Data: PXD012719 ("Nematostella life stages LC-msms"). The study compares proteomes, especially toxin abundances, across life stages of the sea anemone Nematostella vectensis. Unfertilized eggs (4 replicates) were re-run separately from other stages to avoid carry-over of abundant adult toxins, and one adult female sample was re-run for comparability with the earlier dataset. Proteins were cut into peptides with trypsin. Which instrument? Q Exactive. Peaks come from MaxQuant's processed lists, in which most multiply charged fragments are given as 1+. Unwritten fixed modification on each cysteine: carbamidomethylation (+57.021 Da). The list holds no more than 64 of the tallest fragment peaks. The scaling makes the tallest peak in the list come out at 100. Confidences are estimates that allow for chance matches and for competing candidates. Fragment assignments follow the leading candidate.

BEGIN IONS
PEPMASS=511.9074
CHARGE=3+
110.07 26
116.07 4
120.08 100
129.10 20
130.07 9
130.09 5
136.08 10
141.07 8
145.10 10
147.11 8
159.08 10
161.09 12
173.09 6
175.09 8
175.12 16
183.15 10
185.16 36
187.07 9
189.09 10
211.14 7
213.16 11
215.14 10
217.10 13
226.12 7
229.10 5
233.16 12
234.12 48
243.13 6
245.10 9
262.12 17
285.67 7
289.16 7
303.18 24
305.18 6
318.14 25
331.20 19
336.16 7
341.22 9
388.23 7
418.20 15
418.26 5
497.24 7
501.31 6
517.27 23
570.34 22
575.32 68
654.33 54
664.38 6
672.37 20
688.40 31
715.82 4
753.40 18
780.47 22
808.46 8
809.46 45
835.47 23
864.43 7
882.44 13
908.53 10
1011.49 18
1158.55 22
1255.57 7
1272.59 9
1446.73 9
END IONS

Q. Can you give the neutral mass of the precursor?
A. The calculation (m/z − 1.00728) × 3 returns 1532.700 Da.

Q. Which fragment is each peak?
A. 175.12 = y1 | 303.18 = y3 | 418.20 = y4 | 517.27 = y5 | 654.33 = y6 | 753.40 = y7 | 882.44 = y8 | 1011.49 = y9 | 1158.55 = y10 | 1272.59 = y11 | 262.12 = b2 | 864.43 = y8-H2O | 497.24 = y9-H2O++ | 1255.57 = y11-NH3 | 245.10 = b2-NH3 | 234.12 = a2 | 110.07 = immonium H | 120.08 = immonium F

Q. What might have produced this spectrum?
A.
* NFNFEEVHVDGAR (almost certain)

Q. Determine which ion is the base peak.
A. The peak at m/z 120.08 belongs to immonium F, i.e. the immonium ion of phenylalanine.

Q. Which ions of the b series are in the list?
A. b2.

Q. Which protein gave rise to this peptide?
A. NADH dehydrogenase [ubiquinone] 1 alpha subcomplex subunit 9, mitochondrial (NEMVEDRAFT_v1g246453, A7SNV3), residues 130 to 142.

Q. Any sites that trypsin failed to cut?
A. No missed sites.